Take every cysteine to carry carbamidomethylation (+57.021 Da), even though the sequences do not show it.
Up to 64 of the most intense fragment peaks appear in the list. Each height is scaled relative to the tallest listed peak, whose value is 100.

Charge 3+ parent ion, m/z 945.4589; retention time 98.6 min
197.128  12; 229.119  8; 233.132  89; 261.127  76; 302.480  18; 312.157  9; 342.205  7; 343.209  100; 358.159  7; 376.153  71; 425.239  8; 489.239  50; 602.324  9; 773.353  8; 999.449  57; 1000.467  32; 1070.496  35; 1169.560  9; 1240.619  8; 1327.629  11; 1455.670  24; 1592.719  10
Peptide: M[+15.9949]LDLIDELSPVHGASAVAPEWEDPAR
Confidence: firm, 99%
Other candidates: none
PTMs: oxidation on M1
Elemental formula: C124H192N32O42S
Theoretical neutral mass: 2833.3593 Da
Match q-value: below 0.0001
Annotation:
| m/z | ion |
|---|---|
| 197.128 | b2-CH4SO |
| 229.119 | int. LD |
| 233.132 | a2 |
| 261.127 | b2 |
| 312.157 | b3-CH4SO |
| 342.205 | int. LDL |
| 343.209 | y3 |
| 358.159 | int. IDE |
| 376.153 | b3 |
| 425.239 | b4-CH4SO |
| 489.239 | b4 |
| 602.324 | b5 |
| 773.353 | y6 |
| 999.449 | y8 |
| 1070.496 | y9 |
| 1169.560 | y10 |
| 1240.619 | y11 |
| 1327.629 | y12 |
| 1455.670 | y14 |
| 1592.719 | y15 |

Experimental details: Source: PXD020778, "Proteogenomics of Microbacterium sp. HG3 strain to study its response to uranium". The sample originates from Microbacterium sp. Conditions of this sample: strain: HG3. Enzymatic digestion was performed using trypsin. Recorded on Q Exactive HF.